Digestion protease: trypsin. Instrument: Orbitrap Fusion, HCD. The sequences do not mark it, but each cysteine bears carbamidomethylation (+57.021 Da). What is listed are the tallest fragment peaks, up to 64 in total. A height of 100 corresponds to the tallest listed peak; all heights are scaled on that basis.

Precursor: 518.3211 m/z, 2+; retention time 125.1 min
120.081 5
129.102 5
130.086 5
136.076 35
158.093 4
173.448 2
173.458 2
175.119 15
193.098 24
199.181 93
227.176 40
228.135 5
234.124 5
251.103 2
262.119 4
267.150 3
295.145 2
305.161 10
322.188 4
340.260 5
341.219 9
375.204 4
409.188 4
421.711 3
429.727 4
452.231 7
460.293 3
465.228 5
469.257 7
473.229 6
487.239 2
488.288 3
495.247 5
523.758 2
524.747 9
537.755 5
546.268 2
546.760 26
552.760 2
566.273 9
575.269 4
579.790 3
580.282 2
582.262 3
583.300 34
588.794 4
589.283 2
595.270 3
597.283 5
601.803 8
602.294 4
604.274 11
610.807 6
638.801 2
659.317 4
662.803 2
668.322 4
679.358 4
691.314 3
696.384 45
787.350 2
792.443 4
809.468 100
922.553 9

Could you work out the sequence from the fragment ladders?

The precursor has m/z 518.3211 and charge 2+, which gives a neutral mass of 1034.628 Da.

The y series goes from the C-terminus, and its starting value is water plus a proton (19.018):
y1 175.119: +156.101 = R
y2 322.188: +147.069 = F
y3 469.257: +147.069 = F
y4 583.300: +114.043 = N
y5 696.384: +113.084 = L/I
y6 809.468: +113.084 = L/I
y7 922.553: +113.085 = L/I
Mass difference, last y ion to MH+: 113.08 = L/I

We read the b series from the N-terminus, starting from a proton (1.007):
b2 227.176: +226.169 = a mass that would fit L/I + L/I
b3 340.260: +113.084 = L/I

The peptide in the match is LILLNFFR, at 1034.628 Da by calculation. The ladders do not distinguish L from I.

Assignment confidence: 98%
Identified fragments: 120.081 Imm-F | 158.093 y1-NH3 | 175.119 y1 | 199.181 a2 | 227.176 b2 | 228.135 LN internal | 234.124 NF-CO internal | 262.119 NF internal | 267.150 FF-CO internal | 295.145 FF internal | 305.161 y2-NH3 | 322.188 y2 | 340.260 b3 | 341.219 LLN internal | 375.204 LNF internal | 409.188 NFF internal | 452.231 y3-NH3 | 469.257 y3 | 488.288 LLNF internal | 566.273 y4-NH3 | 583.300 y4 | 679.358 y5-NH3 | 696.384 y5 | 792.443 y6-NH3 | 809.468 y6 | 922.553 y7